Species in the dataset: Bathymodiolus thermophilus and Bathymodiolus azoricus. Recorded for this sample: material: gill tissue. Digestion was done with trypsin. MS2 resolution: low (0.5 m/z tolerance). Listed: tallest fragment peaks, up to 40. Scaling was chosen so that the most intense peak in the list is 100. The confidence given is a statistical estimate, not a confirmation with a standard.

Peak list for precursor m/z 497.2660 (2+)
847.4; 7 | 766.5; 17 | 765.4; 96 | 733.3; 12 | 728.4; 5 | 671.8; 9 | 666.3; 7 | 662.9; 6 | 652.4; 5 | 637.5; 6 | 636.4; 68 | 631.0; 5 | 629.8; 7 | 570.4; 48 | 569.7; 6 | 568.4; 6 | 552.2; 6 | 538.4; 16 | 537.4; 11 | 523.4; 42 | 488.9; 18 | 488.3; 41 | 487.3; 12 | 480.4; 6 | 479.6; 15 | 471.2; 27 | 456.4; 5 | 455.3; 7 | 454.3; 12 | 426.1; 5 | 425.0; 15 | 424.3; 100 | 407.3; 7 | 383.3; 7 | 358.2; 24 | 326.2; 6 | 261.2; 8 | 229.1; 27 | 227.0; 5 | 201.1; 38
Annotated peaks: 261.2: y2 +NK, 424.3: y3 +Y, 523.4: y4 +V, 636.4: y5 +L, 765.4: y6 +E, 383.3: y6^2, 229.1: b2 +DL, 358.2: b3 +E, 471.2: b4 +L, 570.4: b5 +V, 733.3: b6 +Y, 847.4: b7 +N, 407.3: y3-NH3, 201.1: a2, 488.3: p-H2O^2, 637.5: y5 isotope, 766.5: y6 isotope
Call: DLELVYNK - very high
Modified residues: none
Precursor mass error: -0.4 ppm
Backbone bonds with an ion: 6 of 7
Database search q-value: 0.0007
Neutral mass: 992.517 Da
Residues whose order the peaks leave open: D1-L2